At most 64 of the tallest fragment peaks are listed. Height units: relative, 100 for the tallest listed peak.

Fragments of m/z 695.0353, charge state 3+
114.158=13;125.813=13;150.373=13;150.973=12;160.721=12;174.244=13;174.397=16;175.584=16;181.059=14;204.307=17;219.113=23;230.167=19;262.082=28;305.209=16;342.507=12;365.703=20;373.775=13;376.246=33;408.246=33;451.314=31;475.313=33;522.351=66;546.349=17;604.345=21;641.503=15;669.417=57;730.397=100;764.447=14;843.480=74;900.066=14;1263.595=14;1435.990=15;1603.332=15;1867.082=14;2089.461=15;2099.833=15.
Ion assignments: 730.40 b5-98 | 843.48 b6-98 | 522.35 y2 | 669.42 y3 | 475.31 b2 | 376.25 b1 | 451.31 y1 | 262.08 int(NM(ox)) | 546.35 b3 | 305.21 tag ion
Suggested sequence: (tmtpro)-AVAS(ph)DILNM(ox)VFAK(tmtpro) (99%)
Modified residues: a TMTpro tag on the N-terminus, phosphorylation on S4, oxidation on M9 and a TMTpro tag on K13
Molecular formula: C78[13C]14H154N17[15N]4O28PS
Explained intensity: 52%
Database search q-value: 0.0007
Source protein: Fibrous sheath-interacting protein 2 (FSIP2, Q5CZC0)
Residues: 1580-1592
Measured neutral mass: 2082.084 Da

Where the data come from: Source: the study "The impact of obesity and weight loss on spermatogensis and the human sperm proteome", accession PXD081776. The material is from Homo sapiens. The proteins were cleaved with trypsin. Acquired on Q Exactive with HCD.